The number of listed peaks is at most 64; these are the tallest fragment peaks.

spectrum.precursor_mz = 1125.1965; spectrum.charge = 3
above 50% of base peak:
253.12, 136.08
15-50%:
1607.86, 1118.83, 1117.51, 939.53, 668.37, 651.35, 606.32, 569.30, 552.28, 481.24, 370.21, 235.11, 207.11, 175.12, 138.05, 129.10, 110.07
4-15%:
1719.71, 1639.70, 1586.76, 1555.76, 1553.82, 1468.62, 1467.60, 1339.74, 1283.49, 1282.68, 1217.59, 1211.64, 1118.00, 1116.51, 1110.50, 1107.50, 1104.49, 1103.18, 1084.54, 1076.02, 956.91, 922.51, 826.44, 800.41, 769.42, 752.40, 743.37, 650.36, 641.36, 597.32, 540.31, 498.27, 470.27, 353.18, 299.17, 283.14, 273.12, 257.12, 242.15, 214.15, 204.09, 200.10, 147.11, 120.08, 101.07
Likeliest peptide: QLQQAVTGISNAAQATASDDASQHQGGGGGELAYA with an M+1 precursor (90%)
Mods: none; Molecular formula: C138H218N44O55; Calculated mass: 3371.5614 Da; Matched intensity: 57%; Taxon: Homo sapiens; Precursor neutral mass: 3372.568 Da (M+1 peak)
Assigned peaks:
| m/z | ion |
|---|---|
| 101.07 | a1 |
| 110.07 | H immonium |
| 136.08 | Y immonium |
| 200.10 | internal-QA |
| 214.15 | a2 |
| 235.11 | y2-H2O |
| 242.15 | b2 |
| 253.12 | y2 |
| 257.12 | internal-QQ |
| 273.12 | internal-SNA |
| 299.17 | internal-QAV |
| 353.18 | b3-NH3 |
| 370.21 | b3 |
| 481.24 | b4-NH3 |
| 498.27 | b4 |
| 552.28 | b5-NH3 |
| 569.30 | b5 |
| 650.36 | b6-H2O |
| 651.35 | b6-NH3 |
| 668.37 | b6 |
| 752.40 | b7-NH3 |
| 769.42 | b7 |
| 826.44 | b8 |
| 939.53 | b9 |
| 1116.51 | y12 |
| 1117.51 | y12 iso1 |
| 1211.64 | b12 |
| 1282.68 | b13 |
| 1719.71 | y18 |

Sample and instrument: Taxon: Homo sapiens. Conditions of this sample: material: kidney tissue; method: LC-MS/MS, Q Exactive HF. Fragmentation used: HCD.